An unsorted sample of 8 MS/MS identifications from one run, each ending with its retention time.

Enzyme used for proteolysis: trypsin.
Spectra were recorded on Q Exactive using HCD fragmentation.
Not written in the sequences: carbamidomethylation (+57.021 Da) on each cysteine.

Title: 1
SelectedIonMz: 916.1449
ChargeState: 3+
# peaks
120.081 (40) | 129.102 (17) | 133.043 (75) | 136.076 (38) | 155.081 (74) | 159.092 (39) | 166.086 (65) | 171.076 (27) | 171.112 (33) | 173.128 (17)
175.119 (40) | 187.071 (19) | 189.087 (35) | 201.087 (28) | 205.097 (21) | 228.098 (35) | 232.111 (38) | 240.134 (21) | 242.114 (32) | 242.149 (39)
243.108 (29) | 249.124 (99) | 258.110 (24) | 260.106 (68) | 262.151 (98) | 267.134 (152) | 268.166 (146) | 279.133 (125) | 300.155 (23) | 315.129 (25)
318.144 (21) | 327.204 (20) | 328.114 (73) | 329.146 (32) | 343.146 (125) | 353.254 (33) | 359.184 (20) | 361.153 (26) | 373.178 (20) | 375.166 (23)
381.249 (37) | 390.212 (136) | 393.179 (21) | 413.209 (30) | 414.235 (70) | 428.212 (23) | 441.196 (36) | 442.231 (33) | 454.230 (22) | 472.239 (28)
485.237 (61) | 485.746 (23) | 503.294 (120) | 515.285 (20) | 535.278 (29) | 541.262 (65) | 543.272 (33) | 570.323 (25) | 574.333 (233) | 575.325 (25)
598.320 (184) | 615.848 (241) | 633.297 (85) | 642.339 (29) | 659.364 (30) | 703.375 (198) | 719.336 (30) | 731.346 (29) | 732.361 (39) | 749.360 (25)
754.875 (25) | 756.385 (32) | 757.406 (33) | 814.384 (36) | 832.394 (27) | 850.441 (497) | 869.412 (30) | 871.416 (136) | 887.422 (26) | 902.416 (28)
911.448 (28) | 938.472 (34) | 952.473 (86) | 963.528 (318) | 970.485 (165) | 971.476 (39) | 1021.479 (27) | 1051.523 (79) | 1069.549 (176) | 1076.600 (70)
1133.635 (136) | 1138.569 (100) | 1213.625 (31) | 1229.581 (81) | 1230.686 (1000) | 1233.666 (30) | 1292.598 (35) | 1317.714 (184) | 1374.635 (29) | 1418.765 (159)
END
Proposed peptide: LGEQGISADVVCVTSPGLLFEALQSR (0.99)
Peaks accounted for:
175.119 y1
262.151 y2
390.212 y3
503.294 y4
574.333 y5
703.375 y6
850.441 y7
963.528 y8
1076.600 y9
1133.635 y10
1230.686 y11
615.848 y11++
1317.714 y12
659.364 y12++
1418.765 y13
171.112 b2
300.155 b3
428.212 b4
485.237 b5
598.320 b6
756.385 b8
871.416 b9
970.485 b10
1069.549 b11
1229.581 b12
373.178 y3-NH3
952.473 b10-H2O
570.323 a6
155.081 int. PG
171.076 int. TS-H2O
187.071 int. GE
189.087 int. TS
201.087 int. EA
232.111 int. VC-CO
242.114 int. SPG
242.149 int. LQ
258.110 int. EQ
260.106 int. VC
268.166 int. PGL
315.129 int. GEQ
343.146 int. CVT-H2O
361.153 int. CVT
381.249 int. PGLL
442.231 int. EALQ
120.081 imm. F
133.043 imm. C(cam)
Eluted at 80.5 min

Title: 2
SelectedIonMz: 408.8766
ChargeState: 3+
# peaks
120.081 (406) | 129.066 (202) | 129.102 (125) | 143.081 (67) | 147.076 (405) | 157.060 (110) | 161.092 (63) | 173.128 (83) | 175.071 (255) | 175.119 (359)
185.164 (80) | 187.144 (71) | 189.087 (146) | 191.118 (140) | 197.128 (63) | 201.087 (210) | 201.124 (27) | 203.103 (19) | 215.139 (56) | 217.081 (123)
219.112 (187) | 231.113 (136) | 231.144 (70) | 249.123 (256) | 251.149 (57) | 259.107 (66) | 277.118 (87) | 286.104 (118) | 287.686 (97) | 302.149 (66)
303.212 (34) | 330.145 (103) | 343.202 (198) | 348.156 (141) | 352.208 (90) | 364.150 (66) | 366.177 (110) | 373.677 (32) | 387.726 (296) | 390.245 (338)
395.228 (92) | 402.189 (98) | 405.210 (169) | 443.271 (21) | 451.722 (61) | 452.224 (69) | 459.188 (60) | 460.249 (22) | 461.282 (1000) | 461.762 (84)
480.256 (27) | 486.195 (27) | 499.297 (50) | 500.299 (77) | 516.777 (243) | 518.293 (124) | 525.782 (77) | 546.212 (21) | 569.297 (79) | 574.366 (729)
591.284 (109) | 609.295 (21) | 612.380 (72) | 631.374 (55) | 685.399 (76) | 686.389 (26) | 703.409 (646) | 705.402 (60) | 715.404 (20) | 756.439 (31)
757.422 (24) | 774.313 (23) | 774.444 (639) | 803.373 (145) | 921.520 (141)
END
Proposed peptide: SSEFAEIASKR (0.90)
Peaks accounted for:
175.119 y1
303.212 y2
390.245 y3
461.282 y4
231.144 y4++
574.366 y5
287.686 y5++
703.409 y6
352.208 y6++
774.444 y7
387.726 y7++
921.520 y8
525.782 y9++
569.297 y10++
175.071 b2
443.271 y4-H2O
685.399 y6-H2O
343.202 y6-H2O++
756.439 y7-H2O
757.422 y7-NH3
516.777 y9-H2O++
157.060 b2-H2O
286.104 b3-H2O
147.076 a2
189.087 int. SE-CO
191.118 int. FA-CO
201.087 int. AE
217.081 int. SE
219.112 int. FA
249.123 int. EF-CO
259.107 int. EF-H2O
277.118 int. EF
330.145 int. EFA-H2O
348.156 int. EFA
364.150 int. SEF
120.081 imm. F
Eluted at 38.2 min

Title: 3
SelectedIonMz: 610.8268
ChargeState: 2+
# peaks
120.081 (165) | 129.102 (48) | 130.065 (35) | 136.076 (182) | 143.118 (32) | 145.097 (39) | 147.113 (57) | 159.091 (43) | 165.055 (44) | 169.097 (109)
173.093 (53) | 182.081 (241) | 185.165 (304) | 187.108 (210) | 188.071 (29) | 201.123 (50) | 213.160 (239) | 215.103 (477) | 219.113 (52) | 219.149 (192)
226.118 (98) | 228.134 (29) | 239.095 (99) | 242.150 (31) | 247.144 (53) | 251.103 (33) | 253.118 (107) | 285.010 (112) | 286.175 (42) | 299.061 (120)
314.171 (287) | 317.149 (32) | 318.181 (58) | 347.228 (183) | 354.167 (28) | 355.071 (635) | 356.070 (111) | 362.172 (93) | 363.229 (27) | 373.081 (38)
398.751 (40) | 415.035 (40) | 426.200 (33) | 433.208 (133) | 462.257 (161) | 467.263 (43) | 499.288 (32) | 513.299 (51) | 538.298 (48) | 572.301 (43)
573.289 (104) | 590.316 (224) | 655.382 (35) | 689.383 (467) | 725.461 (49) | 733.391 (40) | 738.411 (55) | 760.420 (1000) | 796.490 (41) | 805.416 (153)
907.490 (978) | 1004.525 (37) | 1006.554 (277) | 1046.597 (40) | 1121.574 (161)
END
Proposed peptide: VDVFAVQDSLK (0.99)
Peaks accounted for:
147.113 y1
347.228 y3
462.257 y4
590.316 y5
689.383 y6
760.420 y7
907.490 y8
1006.554 y9
1121.574 y10
215.103 b2
314.171 b3
129.102 y1-H2O
572.301 y5-H2O
573.289 y5-NH3
187.108 a2
286.175 a3
201.123 int. SL
219.113 int. FA
219.149 int. VF-CO
228.134 int. VQ
247.144 int. VF
318.181 int. VFA
362.172 int. DVF
433.208 int. DVFA
120.081 imm. F
Eluted at 58.2 min

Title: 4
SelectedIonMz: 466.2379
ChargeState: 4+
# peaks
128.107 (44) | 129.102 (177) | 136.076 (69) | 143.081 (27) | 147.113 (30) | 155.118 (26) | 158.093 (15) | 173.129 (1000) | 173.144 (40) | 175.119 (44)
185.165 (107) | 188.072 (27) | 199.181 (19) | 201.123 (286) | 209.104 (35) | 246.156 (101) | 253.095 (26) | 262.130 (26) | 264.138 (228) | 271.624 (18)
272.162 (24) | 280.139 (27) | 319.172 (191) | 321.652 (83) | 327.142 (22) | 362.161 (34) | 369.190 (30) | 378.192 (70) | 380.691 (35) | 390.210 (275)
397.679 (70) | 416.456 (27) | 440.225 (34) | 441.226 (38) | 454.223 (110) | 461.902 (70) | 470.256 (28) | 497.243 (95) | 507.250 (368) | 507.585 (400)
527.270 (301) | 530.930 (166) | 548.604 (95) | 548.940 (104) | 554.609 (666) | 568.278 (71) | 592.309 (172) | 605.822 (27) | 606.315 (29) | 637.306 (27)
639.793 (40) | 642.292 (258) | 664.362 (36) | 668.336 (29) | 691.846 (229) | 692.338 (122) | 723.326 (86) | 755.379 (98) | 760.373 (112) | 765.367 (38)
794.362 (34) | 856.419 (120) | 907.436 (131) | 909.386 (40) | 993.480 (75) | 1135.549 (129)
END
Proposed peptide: TVAAHGDRDALIDHASGR (0.99)
Peaks accounted for:
175.119 y1
319.172 y3
390.210 y4
527.270 y5
264.138 y5++
642.292 y6
321.652 y6++
755.379 y7
378.192 y7++
470.256 y9++
605.822 y11++
691.846 y13++
760.373 y14++
507.250 y14+++
530.930 y15+++
554.609 y16+++
201.123 b2
272.162 b3
668.336 b13++
158.093 y1-NH3
369.190 y7-H2O++
173.129 a2
143.081 int. AA
209.104 int. AH
253.095 int. DH
280.139 int. AAH
507.585 y14+++ isotope
Eluted at 31.2 min

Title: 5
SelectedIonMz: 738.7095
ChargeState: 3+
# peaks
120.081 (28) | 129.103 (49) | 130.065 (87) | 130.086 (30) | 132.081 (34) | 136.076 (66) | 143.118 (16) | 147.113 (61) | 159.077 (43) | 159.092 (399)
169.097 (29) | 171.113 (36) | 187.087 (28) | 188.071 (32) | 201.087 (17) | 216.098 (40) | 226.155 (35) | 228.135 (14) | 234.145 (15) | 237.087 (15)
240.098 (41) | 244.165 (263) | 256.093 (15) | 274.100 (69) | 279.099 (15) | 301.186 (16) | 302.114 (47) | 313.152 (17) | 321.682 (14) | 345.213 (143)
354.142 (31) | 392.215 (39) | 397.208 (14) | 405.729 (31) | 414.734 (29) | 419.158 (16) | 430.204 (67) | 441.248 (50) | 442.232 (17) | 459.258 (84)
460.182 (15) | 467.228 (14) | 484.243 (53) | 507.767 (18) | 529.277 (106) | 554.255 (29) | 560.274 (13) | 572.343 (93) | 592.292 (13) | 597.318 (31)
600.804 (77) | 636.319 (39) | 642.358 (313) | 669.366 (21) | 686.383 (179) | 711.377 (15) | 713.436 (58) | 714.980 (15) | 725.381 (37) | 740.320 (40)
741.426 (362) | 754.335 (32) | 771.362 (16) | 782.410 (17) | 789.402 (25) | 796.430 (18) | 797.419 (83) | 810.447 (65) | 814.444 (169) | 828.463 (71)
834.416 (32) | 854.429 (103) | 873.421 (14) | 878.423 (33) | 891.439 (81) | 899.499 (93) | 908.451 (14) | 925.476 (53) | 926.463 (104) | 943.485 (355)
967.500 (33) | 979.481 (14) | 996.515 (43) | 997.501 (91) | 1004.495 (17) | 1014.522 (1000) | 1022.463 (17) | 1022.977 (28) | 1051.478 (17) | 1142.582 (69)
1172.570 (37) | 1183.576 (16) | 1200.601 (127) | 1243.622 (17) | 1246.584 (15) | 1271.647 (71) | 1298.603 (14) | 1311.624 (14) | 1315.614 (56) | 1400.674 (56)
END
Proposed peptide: ARSDVLVSADWAEQNLNTPK (0.99)
Peaks accounted for:
147.113 y1
244.165 y2
345.213 y3
459.258 y4
572.343 y5
686.383 y6
814.444 y7
943.485 y8
1315.614 y11
430.204 b4
529.277 b5
642.358 b6
321.682 b6++
741.426 b7
828.463 b8
414.734 b8++
899.499 b9
1014.522 b10
507.767 b10++
1200.601 b11
600.804 b11++
1271.647 b12
636.319 b12++
1400.674 b13
129.103 y1-H2O
130.086 y1-NH3
226.155 y2-H2O
441.248 y4-H2O
442.232 y4-NH3
796.430 y7-H2O
797.419 y7-NH3
925.476 y8-H2O
926.463 y8-NH3
1298.603 y11-NH3
834.416 y15-H2O++
810.447 b8-H2O
405.729 b8-H2O++
996.515 b10-H2O
997.501 b10-NH3
1183.576 b11-NH3
592.292 b11-NH3++
159.077 int. SA
201.087 int. AE
216.098 int. NT
228.135 int. NL
302.114 int. DW
313.152 int. NTP
460.182 int. SADW
159.092 imm. W
Eluted at 59.8 min

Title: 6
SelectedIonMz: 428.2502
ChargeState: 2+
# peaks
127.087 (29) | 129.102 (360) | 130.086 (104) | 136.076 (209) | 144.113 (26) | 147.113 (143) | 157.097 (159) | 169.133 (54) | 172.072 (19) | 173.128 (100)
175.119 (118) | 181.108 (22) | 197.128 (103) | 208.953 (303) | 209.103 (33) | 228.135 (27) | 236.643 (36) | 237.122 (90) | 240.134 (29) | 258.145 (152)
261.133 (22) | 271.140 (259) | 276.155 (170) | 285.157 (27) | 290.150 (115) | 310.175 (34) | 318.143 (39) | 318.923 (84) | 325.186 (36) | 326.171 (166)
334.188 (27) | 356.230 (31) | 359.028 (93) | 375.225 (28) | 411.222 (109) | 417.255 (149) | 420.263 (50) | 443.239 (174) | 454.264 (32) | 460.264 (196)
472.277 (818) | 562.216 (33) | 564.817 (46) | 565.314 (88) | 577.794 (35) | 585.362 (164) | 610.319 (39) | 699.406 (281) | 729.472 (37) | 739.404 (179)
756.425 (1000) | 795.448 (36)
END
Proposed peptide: VGNLPVEK (0.99)
Peaks accounted for:
147.113 y1
276.155 y2
375.225 y3
472.277 y4
236.643 y4++
585.362 y5
699.406 y6
756.425 y7
157.097 b2
271.140 b3
130.086 y1-NH3
258.145 y2-H2O
454.264 y4-H2O
739.404 y7-NH3
129.102 a2
169.133 int. PV-CO
172.072 int. GN
197.128 int. PV
228.135 int. NL
285.157 int. GNL
325.186 int. NLP
326.171 int. PVE
Eluted at 30.0 min

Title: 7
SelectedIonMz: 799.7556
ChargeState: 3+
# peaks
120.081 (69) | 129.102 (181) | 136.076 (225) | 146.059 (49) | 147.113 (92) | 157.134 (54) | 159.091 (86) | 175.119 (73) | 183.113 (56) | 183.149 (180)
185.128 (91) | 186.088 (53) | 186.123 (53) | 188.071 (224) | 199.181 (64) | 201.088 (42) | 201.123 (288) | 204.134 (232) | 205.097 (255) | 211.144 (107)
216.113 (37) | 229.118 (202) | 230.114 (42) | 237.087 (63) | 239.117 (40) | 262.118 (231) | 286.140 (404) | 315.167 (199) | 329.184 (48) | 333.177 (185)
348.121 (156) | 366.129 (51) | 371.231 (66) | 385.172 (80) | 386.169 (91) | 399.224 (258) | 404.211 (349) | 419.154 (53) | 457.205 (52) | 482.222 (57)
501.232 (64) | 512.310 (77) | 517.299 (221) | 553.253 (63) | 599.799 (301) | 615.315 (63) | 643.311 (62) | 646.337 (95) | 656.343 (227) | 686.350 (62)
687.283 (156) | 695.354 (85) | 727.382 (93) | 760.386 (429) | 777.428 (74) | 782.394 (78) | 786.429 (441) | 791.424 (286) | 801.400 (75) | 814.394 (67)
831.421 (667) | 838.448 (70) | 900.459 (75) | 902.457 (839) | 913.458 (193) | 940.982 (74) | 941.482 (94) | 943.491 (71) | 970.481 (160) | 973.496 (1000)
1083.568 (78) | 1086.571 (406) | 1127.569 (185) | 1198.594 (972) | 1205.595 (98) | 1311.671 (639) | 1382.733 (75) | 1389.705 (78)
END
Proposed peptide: DLGLLDADKADAIIAAANEIAEGK (0.99)
Peaks accounted for:
147.113 y1
204.134 y2
333.177 y3
404.211 y4
517.299 y5
646.337 y6
760.386 y7
831.421 y8
902.457 y9
973.496 y10
1086.571 y11
229.118 b2
286.140 b3
399.224 b4
512.310 b5
941.482 b9
1127.569 b11
1198.594 b12
599.799 b12++
1311.671 b13
656.343 b13++
940.982 b19++
129.102 y1-H2O
186.123 y2-H2O
315.167 y3-H2O
814.394 y8-NH3
201.123 a2
371.231 a4
157.134 int. AI-CO
185.128 int. AI
186.088 int. AN
201.088 int. AE
386.169 int. AANE
Eluted at 80.4 min

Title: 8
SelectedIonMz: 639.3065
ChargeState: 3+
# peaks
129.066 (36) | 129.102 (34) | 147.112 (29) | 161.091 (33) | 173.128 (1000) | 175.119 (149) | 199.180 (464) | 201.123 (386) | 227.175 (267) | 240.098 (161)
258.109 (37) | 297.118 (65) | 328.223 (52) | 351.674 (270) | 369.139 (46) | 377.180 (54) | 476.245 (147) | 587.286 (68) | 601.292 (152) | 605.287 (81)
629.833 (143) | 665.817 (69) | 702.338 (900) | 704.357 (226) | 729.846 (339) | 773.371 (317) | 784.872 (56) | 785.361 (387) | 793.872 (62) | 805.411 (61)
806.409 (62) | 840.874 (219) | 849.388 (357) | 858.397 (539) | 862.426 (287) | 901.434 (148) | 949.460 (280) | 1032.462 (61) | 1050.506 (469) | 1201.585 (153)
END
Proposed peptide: SIEQGAEGDKQAPEVSDR (0.99)
Peaks accounted for:
175.119 y1
377.180 y3
476.245 y4
605.287 y5
702.338 y6
351.674 y6++
773.371 y7
901.434 y8
1201.585 y11
601.292 y11++
665.817 y12++
729.846 y14++
793.872 y15++
858.397 y16++
201.123 b2
784.872 y15-H2O++
785.361 y15-NH3++
849.388 y16-H2O++
173.128 a2
129.066 int. GA
240.098 int. EQ-H2O
258.109 int. EQ
Eluted at 27.6 min